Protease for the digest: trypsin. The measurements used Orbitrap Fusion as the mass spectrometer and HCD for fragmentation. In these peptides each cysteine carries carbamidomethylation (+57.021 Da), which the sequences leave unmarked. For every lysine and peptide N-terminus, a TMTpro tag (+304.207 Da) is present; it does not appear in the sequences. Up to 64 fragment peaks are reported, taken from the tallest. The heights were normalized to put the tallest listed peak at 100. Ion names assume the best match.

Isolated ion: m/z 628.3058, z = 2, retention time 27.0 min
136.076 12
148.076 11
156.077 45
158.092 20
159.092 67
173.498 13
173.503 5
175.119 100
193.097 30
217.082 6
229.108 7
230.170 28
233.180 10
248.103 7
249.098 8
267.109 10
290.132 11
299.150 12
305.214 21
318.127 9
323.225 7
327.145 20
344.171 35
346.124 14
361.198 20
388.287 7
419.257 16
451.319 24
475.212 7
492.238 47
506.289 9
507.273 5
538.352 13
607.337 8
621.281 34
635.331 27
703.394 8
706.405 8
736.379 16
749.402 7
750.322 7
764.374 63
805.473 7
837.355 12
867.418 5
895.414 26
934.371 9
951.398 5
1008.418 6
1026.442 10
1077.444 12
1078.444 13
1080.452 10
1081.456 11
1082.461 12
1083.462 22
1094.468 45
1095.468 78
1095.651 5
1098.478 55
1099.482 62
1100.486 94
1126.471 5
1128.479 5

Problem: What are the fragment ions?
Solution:
  158.092 y1-NH3
  159.092 immonium W
  175.119 y1
  305.214 intact tag
  344.171 y2-NH3
  346.124 int(SEE)
  361.198 y2
  419.257 b1
  475.212 y3-NH3
  492.238 y3
  506.289 b2
  607.337 a3
  621.281 y4
  635.331 b3
  736.379 a4
  750.322 y5
  764.374 b4
  837.355 y6
  867.418 a5
  895.414 b5

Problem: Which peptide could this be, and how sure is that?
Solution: NSEEMWR
Certainty: 99%

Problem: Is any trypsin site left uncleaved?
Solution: No missed sites.

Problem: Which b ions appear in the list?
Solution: b1, b2, b3, b4 and b5.

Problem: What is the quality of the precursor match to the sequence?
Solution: Theoretical m/z = 628.3067, thus error = -1.4 ppm.

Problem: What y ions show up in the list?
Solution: y1, y2, y3, y4, y5 and y6.